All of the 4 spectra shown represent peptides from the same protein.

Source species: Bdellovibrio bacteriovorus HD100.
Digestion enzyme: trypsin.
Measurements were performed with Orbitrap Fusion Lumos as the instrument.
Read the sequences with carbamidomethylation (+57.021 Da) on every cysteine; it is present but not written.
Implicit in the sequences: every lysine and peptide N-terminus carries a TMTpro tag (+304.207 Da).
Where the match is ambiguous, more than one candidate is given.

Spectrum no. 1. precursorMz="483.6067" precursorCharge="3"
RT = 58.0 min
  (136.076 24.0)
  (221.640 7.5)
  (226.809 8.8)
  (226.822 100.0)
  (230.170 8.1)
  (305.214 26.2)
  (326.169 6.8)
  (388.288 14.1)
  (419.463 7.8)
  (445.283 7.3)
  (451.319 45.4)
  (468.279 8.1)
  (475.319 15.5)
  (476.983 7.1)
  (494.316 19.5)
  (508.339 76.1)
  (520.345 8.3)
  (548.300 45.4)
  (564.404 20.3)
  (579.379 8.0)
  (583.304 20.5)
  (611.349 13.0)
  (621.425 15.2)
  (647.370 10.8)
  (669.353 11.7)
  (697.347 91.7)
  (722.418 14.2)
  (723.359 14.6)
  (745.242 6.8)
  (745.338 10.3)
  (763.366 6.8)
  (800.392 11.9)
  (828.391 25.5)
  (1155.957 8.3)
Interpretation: YDNMIGK [99%]
Ions assigned: 136.076 = immonium Y, 305.214 = cleaved tag, 451.319 = y1, 468.279 = b1, 508.339 = y2, 583.304 = b2, 621.425 = y3, 669.353 = a3, 697.347 = b3, 800.392 = a4, 828.391 = b4

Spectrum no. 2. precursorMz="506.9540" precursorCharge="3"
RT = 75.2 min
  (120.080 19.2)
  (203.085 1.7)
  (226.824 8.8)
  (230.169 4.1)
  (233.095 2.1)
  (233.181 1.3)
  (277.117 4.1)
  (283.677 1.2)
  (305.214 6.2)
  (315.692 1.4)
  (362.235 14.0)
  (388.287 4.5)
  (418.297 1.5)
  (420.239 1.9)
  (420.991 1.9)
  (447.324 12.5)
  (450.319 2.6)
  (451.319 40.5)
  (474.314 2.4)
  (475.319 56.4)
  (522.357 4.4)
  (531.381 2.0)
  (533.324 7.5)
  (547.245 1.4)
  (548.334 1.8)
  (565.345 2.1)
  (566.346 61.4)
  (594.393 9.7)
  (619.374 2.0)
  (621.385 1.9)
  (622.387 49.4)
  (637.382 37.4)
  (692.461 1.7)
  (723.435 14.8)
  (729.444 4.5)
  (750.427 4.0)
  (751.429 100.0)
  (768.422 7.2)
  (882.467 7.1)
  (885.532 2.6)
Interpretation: GLFEMADK [99%]
Ions assigned: 120.080 = immonium F, 203.085 = MA internal, 277.117 = FE internal, 283.677 = y2^2, 305.214 = cleaved tag, 362.235 = b1, 447.324 = a2, 451.319 = y1, 475.319 = b2, 548.334 = y2-H2O, 566.346 = y2, 594.393 = a3, 619.374 = y3-H2O, 622.387 = b3, 637.382 = y3, 723.435 = a4, 751.429 = b4, 768.422 = y4, 882.467 = b5

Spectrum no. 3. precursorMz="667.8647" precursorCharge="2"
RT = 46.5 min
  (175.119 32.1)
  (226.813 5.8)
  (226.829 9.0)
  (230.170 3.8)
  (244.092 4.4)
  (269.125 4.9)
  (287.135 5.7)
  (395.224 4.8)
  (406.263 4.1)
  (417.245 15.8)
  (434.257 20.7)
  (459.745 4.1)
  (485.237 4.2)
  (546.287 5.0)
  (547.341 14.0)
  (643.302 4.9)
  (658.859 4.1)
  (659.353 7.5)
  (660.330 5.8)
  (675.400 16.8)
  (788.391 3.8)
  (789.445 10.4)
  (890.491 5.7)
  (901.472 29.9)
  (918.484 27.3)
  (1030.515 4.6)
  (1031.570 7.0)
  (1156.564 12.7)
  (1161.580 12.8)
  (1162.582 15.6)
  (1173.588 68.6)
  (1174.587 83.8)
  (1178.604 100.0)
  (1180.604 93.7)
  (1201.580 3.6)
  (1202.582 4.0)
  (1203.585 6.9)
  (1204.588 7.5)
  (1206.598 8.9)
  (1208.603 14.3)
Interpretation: ELQNEIER [99%]
Ions assigned: 175.119 = y1, 287.135 = y2-NH3, 406.263 = a1, 417.245 = y3, 434.257 = b1, 485.237 = LQNE internal, 546.287 = y4, 547.341 = b2, 643.302 = y5-NH3, 658.859 = precursor-H2O^2, 659.353 = precursor-NH3^2, 660.330 = y5, 675.400 = b3, 788.391 = y6, 789.445 = b4, 890.491 = a5, 901.472 = y7, 918.484 = b5, 1031.570 = b6

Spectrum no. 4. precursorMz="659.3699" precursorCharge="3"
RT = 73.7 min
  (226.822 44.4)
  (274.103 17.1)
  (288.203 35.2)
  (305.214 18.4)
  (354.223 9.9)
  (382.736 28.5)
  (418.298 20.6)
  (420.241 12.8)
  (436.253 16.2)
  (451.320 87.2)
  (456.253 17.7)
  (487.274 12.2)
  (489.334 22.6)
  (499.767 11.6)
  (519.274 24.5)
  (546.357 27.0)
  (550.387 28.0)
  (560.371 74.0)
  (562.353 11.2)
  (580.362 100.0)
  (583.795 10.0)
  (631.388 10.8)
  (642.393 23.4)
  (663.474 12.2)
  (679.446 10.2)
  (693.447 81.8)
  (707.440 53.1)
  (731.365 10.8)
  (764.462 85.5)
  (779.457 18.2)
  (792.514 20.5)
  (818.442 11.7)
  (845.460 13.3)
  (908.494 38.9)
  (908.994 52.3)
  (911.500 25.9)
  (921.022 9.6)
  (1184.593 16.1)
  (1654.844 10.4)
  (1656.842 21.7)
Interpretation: LAAFGM(ox)SGEVIEK [99%]
Ions assigned: 274.103 = SGE internal, 305.214 = cleaved tag, 418.298 = b1, 451.320 = y1, 489.334 = b2, 560.371 = b3, 562.353 = y2-H2O, 580.362 = y2, 679.446 = a4, 693.447 = y3, 707.440 = b4, 764.462 = b5, 792.514 = y4, 911.500 = b6, 1184.593 = b9

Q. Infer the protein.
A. Nitrogen fixation specific regulatory protein NifA (nifA, Q6MRD2).

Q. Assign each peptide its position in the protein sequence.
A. LAAFGMSGEVIEK (149-161), YDNMIGK (215-221), GLFEMADK (304-311), ELQNEIER (437-444).

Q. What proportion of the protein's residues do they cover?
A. covered=36; length=535 residues; coverage=7%